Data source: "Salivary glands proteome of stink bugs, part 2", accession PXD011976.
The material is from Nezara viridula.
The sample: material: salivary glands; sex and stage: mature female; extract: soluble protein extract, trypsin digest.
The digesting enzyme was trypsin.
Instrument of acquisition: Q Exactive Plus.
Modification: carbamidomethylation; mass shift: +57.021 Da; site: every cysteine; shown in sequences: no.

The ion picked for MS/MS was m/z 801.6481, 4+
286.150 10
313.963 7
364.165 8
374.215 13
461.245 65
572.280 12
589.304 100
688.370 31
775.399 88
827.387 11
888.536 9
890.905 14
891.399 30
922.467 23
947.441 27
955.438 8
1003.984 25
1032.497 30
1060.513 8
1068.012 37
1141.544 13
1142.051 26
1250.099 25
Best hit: LPEQGSSGAQEEETTVHIIGAFFSVQSAQR (fairly high, 90%)
Modifications: none
Molecular formula: C138H215N39O49
Theoretical neutral mass: 3202.5531 Da
Mass error: +3.2 ppm
Matched intensity: 90%
Cleavages seen: 13 of 29
From protein: RRM domain-containing protein (NEZAVI_LOCUS5128, A0A9P0H4U6)
Taxon: Nezara viridula
Observed mass: 3202.563 Da
Order not shown by the fragments: L1-A9, E11-H17, A28-R30
Peak identities:
286.150 10 y2-NH3
313.963 7 ?
364.165 8 ?
374.215 13 y3
461.245 65 y4
572.280 12 y5-NH3
589.304 100 y5
688.370 31 y6
775.399 88 y7
827.387 11 b9
888.536 9 ?
890.905 14 b17^2+
891.399 30 ?
922.467 23 y8
947.441 27 b18^2+
955.438 8 b10
1003.984 25 b19^2+
1032.497 30 b20^2+
1060.513 8 ?
1068.012 37 b21^2+
1141.544 13 b22^2+
1142.051 26 b22^2+ 13C
1250.099 25 b24-NH3^2+